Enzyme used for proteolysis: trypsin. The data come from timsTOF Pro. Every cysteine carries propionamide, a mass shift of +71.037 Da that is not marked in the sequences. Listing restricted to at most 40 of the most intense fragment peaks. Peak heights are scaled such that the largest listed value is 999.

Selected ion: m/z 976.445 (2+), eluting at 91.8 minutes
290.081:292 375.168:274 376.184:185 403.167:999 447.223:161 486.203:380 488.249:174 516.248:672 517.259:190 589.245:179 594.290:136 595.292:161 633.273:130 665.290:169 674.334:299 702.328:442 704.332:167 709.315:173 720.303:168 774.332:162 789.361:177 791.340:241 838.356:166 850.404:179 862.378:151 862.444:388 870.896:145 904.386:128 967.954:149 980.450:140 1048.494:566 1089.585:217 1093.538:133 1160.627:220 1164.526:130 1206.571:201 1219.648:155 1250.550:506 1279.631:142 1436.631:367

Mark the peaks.
447.223 (y4), 594.290 (y5 +F), 709.315 (y6 +D), 838.356 (y7 +E), 1048.494 (y9 +PL), 1250.550 (y11 +SD), 1436.631 (y12 +W), 290.081 (b2 +CD), 403.167 (b3 +I), 516.248 (b4 +L), 702.328 (b5 +W), 789.361 (b6 +S), 904.386 (b7 +D), 375.168 (a3), 674.334 (a5)

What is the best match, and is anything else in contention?
CDILWSDPLEDFGNEK, 99%

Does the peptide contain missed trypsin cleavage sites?
Zero.

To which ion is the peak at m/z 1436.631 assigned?
m/z 1436.631, ion y12, the last 12 residues (WSDPLEDFGNEK), charge 1+.